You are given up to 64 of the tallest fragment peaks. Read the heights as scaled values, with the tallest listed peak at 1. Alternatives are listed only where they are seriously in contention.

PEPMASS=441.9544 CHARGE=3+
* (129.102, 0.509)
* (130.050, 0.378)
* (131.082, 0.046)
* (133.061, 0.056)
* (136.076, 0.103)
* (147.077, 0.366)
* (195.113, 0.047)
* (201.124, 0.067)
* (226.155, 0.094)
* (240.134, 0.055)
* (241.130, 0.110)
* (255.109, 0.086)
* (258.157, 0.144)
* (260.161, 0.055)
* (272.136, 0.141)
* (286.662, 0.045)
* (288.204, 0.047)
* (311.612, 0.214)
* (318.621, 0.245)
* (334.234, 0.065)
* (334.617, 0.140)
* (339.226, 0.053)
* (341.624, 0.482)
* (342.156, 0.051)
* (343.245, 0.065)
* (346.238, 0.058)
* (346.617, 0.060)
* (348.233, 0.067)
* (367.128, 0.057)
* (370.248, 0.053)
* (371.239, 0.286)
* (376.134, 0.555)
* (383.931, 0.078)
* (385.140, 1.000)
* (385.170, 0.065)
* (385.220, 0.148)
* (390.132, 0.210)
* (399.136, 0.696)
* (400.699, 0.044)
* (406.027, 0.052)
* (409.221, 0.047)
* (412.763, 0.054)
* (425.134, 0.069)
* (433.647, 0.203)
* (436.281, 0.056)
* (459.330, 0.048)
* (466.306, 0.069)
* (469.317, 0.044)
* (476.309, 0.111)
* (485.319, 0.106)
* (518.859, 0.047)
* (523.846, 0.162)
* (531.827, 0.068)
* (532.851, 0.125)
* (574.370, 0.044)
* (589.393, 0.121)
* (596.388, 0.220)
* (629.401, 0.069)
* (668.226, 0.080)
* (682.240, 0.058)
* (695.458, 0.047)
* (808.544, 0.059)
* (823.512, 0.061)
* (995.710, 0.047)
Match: TRIPKVQKLLQ [99%]
Modifications: none | Calculated mass: 1322.8398 Da | Precursor mass error: +1.2 ppm | Cleavages seen: 8 of 10 | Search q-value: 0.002 | Peptide ends: one end was not made by the enzyme | Stretches of unproven order: T1-R2, P4-K5
Annotation: y1-NH3 130.050, y1 147.077, b2-NH3 241.130, b2 258.157, y2 260.161, b6-H2O^2 339.226, a3 343.245, b6^2 348.233, int QKL 370.248, b3 371.239, parent-NH3^3 436.281, int VQKL 469.317, b8^2 476.309, b9-H2O^2 523.846, b9^2 532.851, b10^2 589.393, b5 596.388, y5 629.401, b6 695.458, b7 823.512

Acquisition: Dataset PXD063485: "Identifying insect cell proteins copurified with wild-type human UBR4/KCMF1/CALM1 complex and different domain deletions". The biological source of the sample is Trichoplusia ni. Conditions of this sample: strain: High Five cells; material: purified recombinant human UBR4/KCMF1/CALM1 complex with copurified insect proteins; extract: HisTrap affinity and size-exclusion purification. The digestion used Asp-N. Data were collected with HCD fragmentation on Orbitrap Exploris 480.